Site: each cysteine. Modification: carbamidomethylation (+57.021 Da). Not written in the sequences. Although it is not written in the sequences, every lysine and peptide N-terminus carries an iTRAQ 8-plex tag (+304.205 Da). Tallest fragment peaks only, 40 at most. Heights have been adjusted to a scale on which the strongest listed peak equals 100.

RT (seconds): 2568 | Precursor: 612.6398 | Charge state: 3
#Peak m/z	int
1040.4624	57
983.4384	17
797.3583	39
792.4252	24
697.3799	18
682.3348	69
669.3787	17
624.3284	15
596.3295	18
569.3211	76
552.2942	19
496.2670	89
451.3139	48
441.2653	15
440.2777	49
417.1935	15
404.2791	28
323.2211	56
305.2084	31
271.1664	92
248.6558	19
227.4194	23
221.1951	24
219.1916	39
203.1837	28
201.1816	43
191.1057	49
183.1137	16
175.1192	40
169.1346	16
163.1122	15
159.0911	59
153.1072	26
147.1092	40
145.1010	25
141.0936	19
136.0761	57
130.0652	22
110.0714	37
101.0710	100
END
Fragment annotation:
- 175.1192: y1
- 682.3348: y5
- 797.3583: y6
- 983.4384: y7
- 1040.4624: y8
- 569.3211: b2
- 697.3799: b3
- 417.1935: y3-NH3
- 669.3787: a3
- 101.0710: immonium Q
- 136.0761: immonium Y
- 159.0911: immonium W
First choice: TYQVGWDTFCVR, probability 99%
Mods: only the fixed ones | Formula: C76[13C]7H122N21[15N]O23S | Monoisotopic mass: 1834.8979 Da | Explained intensity: 38% | Bonds covered: 7 of 11 | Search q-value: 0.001 | Neutral mass: 1834.898 Da | Stretches of unproven order: T1-Y2, T8-V11

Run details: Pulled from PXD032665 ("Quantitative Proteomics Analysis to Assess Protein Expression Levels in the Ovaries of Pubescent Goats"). The sample was taken from Capra hircus. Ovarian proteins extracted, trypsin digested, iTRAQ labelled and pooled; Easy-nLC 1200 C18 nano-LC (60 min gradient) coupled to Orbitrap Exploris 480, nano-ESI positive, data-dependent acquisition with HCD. Conditions of this sample: strain: Anhui white goat; material: ovary; itraq mix: prepubertal and pubertal ovaries. The peptides come from proteins digested with trypsin.